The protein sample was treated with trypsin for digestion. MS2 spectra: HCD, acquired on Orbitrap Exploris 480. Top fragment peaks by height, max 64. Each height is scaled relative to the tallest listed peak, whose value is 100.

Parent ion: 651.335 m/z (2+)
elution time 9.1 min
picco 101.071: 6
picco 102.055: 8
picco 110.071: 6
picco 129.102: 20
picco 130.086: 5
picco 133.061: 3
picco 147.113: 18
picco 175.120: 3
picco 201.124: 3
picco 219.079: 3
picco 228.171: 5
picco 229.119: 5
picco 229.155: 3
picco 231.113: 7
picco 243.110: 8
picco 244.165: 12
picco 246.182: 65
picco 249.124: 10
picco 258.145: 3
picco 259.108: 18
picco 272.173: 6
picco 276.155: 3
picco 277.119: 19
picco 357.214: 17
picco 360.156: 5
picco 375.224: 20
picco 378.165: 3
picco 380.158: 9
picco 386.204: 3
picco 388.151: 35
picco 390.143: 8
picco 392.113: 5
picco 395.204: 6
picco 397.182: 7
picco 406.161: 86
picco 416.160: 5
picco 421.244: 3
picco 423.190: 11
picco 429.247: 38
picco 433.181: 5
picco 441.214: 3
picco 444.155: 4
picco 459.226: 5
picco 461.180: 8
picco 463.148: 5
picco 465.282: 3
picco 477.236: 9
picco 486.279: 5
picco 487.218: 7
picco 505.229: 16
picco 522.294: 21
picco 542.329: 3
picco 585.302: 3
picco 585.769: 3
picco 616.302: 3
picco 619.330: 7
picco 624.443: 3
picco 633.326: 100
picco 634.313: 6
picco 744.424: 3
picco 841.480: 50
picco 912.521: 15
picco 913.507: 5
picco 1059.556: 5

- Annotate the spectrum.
  101.071 -> immonium Q, 129.102 -> y1-H2O, 130.086 -> y1-NH3, 147.113 -> y1, 243.110 -> b3, 258.145 -> y2-NH3, 390.143 -> b4, 397.182 -> b5-CH4SO, 421.244 -> y8²⁺, 429.247 -> y4, 444.155 -> b5-NH3, 461.180 -> b5, 542.329 -> y5, 585.302 -> y11-H2O²⁺, 619.330 -> parent-CH4SO²⁺, 744.424 -> y7, 841.480 -> y8, 912.521 -> y9, 1059.556 -> y10

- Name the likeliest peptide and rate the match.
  {"GGQM[Oxidation]APTTLPGQK": "90%"}